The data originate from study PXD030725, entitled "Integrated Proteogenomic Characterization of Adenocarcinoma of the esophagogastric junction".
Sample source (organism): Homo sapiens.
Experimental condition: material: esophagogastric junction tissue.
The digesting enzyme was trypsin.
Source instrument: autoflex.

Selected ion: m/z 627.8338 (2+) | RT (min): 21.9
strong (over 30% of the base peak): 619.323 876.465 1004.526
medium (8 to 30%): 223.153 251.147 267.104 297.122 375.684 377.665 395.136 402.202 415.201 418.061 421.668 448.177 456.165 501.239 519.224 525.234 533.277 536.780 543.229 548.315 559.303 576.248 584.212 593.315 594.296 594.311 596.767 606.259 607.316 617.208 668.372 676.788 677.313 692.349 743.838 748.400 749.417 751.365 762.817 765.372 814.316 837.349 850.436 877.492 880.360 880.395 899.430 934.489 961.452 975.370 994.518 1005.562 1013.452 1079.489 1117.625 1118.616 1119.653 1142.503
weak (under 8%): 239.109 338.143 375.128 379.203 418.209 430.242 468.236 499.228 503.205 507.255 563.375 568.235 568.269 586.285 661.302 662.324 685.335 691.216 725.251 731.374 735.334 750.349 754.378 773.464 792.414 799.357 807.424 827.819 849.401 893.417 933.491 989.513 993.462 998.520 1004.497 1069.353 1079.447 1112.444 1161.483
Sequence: HLQQANIQFR (high, 99%)
Mods: none; Calculated monoisotopic mass: 1253.6629 Da; Share of listed intensity explained: 27%; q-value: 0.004; Residues the ladder does not order: A5-N6, I7-Q8, F9-R10
Assignments: 1004.526 -> y8, 619.323 -> precursor-NH3^2, 876.465 -> y7, 1117.625 -> y9, 223.153 -> a2, 748.400 -> y6, 251.147 -> b2, 559.303 -> y9^2, 692.349 -> b6, 933.491 -> b8, 731.374 -> y6-NH3, 379.203 -> b3